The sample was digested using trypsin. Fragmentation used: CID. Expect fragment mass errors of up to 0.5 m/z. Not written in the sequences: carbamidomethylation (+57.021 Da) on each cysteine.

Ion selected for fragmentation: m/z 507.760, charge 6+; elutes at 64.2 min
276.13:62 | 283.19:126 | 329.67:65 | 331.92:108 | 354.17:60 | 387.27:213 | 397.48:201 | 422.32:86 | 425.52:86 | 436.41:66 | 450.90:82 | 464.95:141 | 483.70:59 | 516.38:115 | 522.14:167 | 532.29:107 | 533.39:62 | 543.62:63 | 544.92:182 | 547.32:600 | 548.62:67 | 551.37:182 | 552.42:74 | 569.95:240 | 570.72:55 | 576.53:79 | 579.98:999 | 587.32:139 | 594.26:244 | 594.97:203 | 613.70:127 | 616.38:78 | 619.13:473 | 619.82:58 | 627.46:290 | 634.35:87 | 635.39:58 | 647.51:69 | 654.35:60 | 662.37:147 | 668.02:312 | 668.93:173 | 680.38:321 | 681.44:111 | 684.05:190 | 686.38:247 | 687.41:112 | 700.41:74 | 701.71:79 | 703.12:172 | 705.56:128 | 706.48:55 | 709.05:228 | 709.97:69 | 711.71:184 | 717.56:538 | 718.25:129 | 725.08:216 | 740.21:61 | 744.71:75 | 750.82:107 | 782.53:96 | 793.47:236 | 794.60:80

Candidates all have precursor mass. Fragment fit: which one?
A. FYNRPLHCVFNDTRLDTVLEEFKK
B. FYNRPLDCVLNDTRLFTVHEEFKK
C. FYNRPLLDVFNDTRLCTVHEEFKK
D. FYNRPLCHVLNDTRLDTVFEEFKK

A (FYNRPLHCVFNDTRLDTVLEEFKK).

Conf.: high, 99%
Ions assigned:
mz,ion
717.56,b17(3+)
619.13,y15(3+)
680.38,y5
668.02,b10(2+)
793.47,y6
725.08,b11(2+)
551.37,y4
544.92,b8(2+)
662.37,y5-18
464.95,b7(2+)
283.19,a2
681.44,y5 M+1
782.53,b12(2+)
422.32,y3
794.60,y6 M+1
552.42,y4 M+1
740.21,y12(2+)